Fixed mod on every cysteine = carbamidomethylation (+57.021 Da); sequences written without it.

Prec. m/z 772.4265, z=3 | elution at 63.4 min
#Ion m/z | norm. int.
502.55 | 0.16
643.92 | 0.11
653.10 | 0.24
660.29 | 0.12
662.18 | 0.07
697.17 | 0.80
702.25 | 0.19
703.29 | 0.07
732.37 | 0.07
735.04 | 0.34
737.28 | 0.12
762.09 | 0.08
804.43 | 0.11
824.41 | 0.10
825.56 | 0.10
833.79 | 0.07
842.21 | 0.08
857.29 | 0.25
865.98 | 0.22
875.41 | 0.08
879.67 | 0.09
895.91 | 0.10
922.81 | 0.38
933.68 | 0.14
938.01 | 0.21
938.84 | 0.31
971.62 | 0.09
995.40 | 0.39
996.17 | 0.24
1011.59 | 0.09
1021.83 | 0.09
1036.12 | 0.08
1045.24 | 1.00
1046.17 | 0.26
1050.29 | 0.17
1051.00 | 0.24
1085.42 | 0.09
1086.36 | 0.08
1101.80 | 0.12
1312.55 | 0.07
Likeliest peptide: ILVDVEKVDWDKAWEITKK, probability 99%
Theoretical neutral mass: 2314.2573 Da
Mass error: +0.2 ppm
Bonds covered: 10 of 18
Neutral mass: 2314.258 Da
Stretches of unproven order: V5-E6, K7-D9, W10-D11, W14-K18
Peak identities:
502.55 y8(2+)
643.92 y10-18(2+)
653.10 y10(2+)
697.17 y17(3+)
735.04 y18(3+)
804.43 y6
824.41 y13(2+)
875.41 y7
879.67 y14-18(2+) or b8-17
938.01 y15(2+)
995.40 y16(2+)
1011.59 b9
1036.12 y17-18(2+)
1045.24 y17(2+)
1085.42 b18(2+)
1101.80 y18(2+)
1312.55 b11

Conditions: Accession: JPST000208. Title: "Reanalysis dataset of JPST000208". The sample under study is from Homo sapiens. Sample conditions: material: cultured cells; health: colorectal cancer; mixed cell lines: SW480 (non-metastatic) and SW620 (metastatic). The proteins underwent trypsin digestion. Tandem mass spectra were obtained on LTQ Orbitrap Velos. MS2 resolution: low (0.5 m/z tolerance).